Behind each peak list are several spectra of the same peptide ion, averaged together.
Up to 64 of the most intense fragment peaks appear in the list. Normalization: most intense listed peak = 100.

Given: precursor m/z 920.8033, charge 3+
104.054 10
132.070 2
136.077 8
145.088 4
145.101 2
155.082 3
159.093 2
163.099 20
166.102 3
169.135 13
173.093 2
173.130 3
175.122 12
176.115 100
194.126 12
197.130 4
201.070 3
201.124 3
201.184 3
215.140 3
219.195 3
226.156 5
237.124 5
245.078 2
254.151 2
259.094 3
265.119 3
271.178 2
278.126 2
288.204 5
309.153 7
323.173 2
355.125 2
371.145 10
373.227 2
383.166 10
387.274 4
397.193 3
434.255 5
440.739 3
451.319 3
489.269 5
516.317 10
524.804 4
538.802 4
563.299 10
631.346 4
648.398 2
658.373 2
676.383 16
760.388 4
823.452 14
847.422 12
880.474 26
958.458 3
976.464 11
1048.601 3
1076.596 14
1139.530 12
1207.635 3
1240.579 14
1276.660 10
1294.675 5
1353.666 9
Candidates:
1. [+304.2054]-EEIFGPVMSILTYESEDEVIR: 99%
Modified residues: an iTRAQ 8-plex tag on the N-terminus
Calculated monoisotopic mass: 2759.3882 Da
Share of listed intensity explained: 55%
Backbone bonds with an ion: 19 of 20
Source protein: Betaine aldehyde dehydrogenase (betB, P17445)
Protein's organism: Escherichia coli
Fragment assignments: y1 at 175.122, y2 at 288.204, y3 at 387.274, y4 at 516.317, y5 at 631.346, y6 at 760.388, y7 at 847.422, y8 at 976.464, y9 at 1139.530, y10 at 1240.579, y11 at 1353.666, b1 at 434.255, b2 at 563.299, b3 at 676.383, b4 at 823.452, b5 at 880.474, b7 at 1076.596, b8 at 1207.635, b9 at 1294.675, y2-NH3 at 271.178, y8-H2O at 958.458, b3-H2O at 658.373, b9-H2O at 1276.660, a3 at 648.398, a7 at 1048.601, int(GP) at 155.082, int(PV-CO) at 169.135, int(SI-CO) at 173.130, int(PV) at 197.130, int(SI) at 201.124, int(LT) at 215.140, int(TY-CO) at 237.124, int(ED) at 245.078, int(GPV) at 254.151, int(TY) at 265.119, Imm-M at 104.054, Imm-Y at 136.077

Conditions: Biological source: Escherichia coli. Frag. method: HCD.